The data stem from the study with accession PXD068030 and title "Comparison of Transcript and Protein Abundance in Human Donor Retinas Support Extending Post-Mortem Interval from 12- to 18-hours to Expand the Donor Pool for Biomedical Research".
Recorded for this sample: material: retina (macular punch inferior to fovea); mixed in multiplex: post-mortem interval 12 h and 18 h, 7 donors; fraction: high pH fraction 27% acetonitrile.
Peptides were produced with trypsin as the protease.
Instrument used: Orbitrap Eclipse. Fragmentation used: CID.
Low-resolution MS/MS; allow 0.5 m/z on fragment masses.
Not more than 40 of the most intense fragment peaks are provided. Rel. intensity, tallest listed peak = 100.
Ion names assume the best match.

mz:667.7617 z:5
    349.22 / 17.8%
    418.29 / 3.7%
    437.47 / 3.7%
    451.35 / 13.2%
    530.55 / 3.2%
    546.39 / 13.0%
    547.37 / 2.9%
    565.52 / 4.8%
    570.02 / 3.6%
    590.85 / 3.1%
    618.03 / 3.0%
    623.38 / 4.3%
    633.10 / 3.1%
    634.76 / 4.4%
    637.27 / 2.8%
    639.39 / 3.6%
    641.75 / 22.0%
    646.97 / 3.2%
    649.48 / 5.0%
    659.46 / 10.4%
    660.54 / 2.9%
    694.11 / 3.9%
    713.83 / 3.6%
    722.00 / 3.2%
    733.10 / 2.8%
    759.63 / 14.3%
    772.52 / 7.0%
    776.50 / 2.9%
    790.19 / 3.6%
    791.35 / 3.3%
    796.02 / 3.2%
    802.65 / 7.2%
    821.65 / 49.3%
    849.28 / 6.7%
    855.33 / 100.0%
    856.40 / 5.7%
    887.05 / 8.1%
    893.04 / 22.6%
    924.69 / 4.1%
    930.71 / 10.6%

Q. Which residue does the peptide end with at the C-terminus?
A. R (arginine).

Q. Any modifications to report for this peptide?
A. Yes, the peptide bears a TMTpro tag on the N-terminus and a TMTpro tag on K18.

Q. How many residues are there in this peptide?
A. 22 residues in total.

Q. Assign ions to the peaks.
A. b1 at 418.29, y3 at 451.35, b2 at 546.39, b2 isotope at 547.37, b3 at 659.46, b3 isotope at 660.54, y15+++ at 759.63, b4 at 772.52, y17+++ or y10++ at 821.65, y18+++ at 855.33, y19+++ at 893.04, b6 at 930.71

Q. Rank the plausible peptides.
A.
  [+304.2071]-LQLLTGEHRPEDEEELEK[+304.2071]ELYR (99%)